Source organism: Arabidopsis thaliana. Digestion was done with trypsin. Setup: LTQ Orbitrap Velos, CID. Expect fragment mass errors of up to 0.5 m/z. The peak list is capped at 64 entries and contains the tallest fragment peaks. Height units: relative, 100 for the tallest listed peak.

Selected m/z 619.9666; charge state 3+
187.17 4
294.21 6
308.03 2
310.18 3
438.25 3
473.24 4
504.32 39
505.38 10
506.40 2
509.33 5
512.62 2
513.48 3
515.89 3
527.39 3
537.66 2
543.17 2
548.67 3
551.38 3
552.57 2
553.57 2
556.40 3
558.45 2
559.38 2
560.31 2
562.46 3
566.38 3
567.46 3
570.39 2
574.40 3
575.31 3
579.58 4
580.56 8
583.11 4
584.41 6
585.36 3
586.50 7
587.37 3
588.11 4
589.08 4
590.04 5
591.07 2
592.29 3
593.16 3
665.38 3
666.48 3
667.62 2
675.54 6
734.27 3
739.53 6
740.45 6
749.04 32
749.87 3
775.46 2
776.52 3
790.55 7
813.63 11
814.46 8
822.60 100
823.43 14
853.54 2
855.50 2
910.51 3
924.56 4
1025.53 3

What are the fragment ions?
y2	310.18
y4	438.25
y8	853.54
y9	910.51
y10	1025.53
y10^2	513.48
y14^2	749.04
y15^2	822.60
b5	665.38
y10-H2O^2	504.32
y15-H2O^2	813.63
y16-H2O^3	580.56
a2	187.17

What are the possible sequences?
TLM[+15.9949]FRPADGNETAGAYK, 0.99